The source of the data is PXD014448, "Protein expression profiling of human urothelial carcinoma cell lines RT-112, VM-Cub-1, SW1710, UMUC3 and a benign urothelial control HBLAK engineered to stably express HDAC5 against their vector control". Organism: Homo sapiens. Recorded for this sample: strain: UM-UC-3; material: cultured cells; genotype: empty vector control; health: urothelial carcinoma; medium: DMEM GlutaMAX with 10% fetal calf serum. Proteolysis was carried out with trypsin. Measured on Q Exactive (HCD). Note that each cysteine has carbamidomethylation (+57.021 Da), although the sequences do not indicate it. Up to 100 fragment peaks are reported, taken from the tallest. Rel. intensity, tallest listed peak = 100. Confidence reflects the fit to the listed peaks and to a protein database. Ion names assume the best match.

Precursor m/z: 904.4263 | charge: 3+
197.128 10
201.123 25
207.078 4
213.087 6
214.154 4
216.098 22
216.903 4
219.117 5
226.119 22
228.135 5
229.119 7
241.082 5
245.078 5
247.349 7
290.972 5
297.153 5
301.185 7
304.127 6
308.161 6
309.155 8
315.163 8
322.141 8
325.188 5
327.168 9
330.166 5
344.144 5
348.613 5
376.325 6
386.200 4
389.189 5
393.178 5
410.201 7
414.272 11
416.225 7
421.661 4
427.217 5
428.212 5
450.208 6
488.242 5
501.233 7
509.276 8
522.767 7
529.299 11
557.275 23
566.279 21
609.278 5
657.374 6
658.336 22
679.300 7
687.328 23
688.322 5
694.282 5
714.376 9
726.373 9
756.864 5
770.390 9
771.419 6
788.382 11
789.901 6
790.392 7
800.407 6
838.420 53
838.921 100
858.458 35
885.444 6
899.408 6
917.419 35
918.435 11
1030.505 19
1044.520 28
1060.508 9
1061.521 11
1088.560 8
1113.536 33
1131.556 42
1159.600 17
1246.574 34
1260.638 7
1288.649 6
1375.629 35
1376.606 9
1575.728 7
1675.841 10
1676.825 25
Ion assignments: no assignments
Peptide: no reliable match
Neutral mass: 2710.257 Da